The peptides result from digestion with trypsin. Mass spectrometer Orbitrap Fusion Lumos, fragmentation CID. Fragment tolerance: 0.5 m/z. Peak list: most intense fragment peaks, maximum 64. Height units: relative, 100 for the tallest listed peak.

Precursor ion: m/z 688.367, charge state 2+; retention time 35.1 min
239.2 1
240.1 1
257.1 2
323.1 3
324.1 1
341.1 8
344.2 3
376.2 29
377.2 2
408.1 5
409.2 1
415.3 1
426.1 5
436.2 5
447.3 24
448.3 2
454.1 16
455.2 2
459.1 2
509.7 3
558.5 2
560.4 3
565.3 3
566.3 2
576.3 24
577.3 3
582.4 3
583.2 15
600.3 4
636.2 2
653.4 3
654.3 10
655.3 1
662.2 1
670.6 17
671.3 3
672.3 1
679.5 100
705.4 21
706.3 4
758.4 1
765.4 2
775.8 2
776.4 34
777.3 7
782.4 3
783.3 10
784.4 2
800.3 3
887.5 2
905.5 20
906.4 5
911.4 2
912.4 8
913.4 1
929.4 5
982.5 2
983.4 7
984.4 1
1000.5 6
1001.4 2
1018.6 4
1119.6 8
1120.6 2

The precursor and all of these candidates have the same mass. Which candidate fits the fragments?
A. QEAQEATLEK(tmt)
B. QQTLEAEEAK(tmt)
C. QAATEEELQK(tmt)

Option B: QQTLEAEEAK(tmt). Matches (b and y ions) = 3 for A, 16 for B and 2 for C.

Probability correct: 99%
Assigned peaks: 240.1 b2-NH3, 257.1 b2, 341.1 b3-NH3, 376.2 y1, 377.2 y1 iso1, 447.3 y2, 448.3 y2 iso1, 454.1 b4-NH3, 455.2 b4-NH3 iso1, 509.7 y7++, 560.4 y8++, 576.3 y3, 577.3 y3 iso1, 583.2 b5-NH3, 600.3 b5, 653.4 b6-H2O, 654.3 b6-NH3, 655.3 b6-NH3 iso1, 671.3 b6, 672.3 b6 iso1, 679.5 p-H2O++, 705.4 y4, 706.3 y4 iso1, 776.4 y5, 777.3 y5 iso1, 782.4 b7-H2O, 783.3 b7-NH3, 784.4 b7-NH3 iso1, 800.3 b7, 887.5 y6-H2O, 905.5 y6, 906.4 y6 iso1, 912.4 b8-NH3, 913.4 b8-NH3 iso1, 929.4 b8, 982.5 b9-H2O, 983.4 b9-NH3, 984.4 b9-NH3 iso1, 1018.6 y7, 1119.6 y8, 1120.6 y8 iso1